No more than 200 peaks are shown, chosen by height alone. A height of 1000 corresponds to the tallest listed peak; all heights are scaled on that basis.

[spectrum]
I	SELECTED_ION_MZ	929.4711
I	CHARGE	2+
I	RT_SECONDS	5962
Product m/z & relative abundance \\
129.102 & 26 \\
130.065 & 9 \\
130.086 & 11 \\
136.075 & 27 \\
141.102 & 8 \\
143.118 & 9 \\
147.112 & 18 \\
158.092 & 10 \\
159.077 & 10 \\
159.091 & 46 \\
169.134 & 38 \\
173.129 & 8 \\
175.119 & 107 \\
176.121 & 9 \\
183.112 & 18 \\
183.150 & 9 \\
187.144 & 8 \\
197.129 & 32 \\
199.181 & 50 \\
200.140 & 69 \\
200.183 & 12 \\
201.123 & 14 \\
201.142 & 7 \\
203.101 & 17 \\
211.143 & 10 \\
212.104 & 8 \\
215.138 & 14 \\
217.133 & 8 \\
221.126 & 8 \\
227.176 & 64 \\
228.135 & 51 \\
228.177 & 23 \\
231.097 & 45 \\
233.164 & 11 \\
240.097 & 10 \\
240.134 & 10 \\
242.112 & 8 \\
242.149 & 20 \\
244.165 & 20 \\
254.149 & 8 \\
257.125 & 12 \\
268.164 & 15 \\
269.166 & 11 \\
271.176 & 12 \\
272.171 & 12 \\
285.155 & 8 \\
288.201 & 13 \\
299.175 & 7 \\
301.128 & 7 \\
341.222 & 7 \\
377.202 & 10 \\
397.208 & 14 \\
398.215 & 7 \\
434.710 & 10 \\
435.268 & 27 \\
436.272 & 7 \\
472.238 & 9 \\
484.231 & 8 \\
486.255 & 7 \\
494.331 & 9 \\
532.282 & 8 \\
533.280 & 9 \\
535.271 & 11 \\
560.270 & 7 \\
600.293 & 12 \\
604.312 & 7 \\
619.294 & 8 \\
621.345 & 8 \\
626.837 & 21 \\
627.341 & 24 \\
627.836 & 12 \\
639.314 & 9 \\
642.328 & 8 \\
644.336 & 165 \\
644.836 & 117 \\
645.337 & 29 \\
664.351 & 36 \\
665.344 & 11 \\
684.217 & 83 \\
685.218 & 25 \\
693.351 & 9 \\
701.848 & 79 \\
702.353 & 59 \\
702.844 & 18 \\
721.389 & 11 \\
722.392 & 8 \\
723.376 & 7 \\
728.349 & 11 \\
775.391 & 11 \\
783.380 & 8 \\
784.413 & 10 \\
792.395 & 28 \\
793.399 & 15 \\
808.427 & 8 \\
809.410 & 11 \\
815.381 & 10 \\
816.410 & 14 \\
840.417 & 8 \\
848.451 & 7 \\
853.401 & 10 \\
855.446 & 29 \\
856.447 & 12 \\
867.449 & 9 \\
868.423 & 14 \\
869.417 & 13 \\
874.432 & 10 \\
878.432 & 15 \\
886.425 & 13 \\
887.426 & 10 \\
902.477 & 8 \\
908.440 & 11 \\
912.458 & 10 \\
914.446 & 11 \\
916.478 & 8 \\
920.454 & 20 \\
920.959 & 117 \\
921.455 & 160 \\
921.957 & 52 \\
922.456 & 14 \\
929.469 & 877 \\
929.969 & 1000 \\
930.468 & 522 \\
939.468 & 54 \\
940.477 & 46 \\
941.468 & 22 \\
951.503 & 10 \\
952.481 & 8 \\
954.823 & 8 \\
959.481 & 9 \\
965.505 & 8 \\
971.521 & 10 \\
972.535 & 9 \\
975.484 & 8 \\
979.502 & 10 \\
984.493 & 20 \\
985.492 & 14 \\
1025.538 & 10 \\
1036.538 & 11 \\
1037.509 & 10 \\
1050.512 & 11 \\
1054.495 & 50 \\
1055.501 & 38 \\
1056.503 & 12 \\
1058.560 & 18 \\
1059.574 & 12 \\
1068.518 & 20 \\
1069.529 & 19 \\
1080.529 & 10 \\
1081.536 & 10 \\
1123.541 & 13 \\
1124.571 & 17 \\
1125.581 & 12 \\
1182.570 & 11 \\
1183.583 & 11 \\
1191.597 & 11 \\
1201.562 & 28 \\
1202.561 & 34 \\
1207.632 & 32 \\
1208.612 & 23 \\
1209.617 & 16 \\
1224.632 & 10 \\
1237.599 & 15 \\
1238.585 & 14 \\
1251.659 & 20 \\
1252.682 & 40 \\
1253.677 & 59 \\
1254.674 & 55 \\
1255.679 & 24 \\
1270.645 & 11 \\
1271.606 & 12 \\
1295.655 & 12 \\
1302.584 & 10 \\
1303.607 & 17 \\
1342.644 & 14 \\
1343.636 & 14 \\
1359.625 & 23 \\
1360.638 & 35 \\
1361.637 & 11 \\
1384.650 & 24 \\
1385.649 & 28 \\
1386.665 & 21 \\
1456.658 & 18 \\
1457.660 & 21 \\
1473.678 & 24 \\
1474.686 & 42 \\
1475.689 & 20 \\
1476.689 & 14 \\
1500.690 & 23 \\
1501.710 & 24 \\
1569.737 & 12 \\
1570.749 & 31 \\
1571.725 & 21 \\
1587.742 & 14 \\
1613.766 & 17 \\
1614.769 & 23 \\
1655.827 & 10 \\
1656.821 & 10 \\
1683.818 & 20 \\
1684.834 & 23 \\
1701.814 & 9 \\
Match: NILDDFREAYFWLR
P(correct): 0.99
PTMs: none; Molecular formula: C88H124N22O23; Calculated monoisotopic mass: 1856.9210 Da; Error: +3.6 ppm; Explained intensity: 60%; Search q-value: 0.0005; Protein match: Dolichyl-diphosphooligosaccharide--protein glycosyltransferase subunit STT3B (STT3B, Q8TCJ2); Precursor neutral mass: 1856.928 Da; Residues whose order the peaks leave open: N1-I2, F6-R7
Fragment ions: [(136.075, "imm(Y)"), (158.092, "y1-NH3"), (159.091, "imm(W)"), (175.119, "y1"), (176.121, "y1 M+1"), (200.140, "a2"), (201.142, "a2 M+1"), (228.135, "b2"), (271.176, "y2-NH3"), (288.201, "y2"), (341.222, "b3"), (619.294, "b10^2"), (621.345, "y4"), (644.336, "y9^2"), (644.836, "y9^2 M+1"), (645.337, "y9^2 M+2"), (701.848, "y10^2"), (702.353, "y10^2 M+1"), (784.413, "y5"), (855.446, "y6"), (856.447, "y6 M+1"), (874.432, "b7"), (920.454, "prec-H2O^2"), (920.959, "prec-NH3^2"), (921.455, "prec-NH3^2 M+1"), (921.957, "prec-NH3^2 M+2"), (922.456, "prec-NH3^2 M+3"), (929.469, "prec^2"), (929.969, "prec^2 M+1"), (930.468, "prec^2 M+2"), (984.493, "y7"), (985.492, "y7 M+1"), (1270.645, "y9-NH3"), (1384.650, "b11"), (1385.649, "y10-NH3"), (1500.690, "y11-NH3"), (1570.749, "b12"), (1613.766, "y12-NH3"), (1614.769, "y12-NH3 M+1"), (1655.827, "a13"), (1656.821, "a13 M+1"), (1683.818, "b13"), (1684.834, "b13 M+1")]

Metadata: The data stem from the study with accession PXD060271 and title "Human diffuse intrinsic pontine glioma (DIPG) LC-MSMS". organism=Homo sapiens. For digestion, trypsin was used. Note that the data were acquired on Q Exactive HF with HCD fragmentation.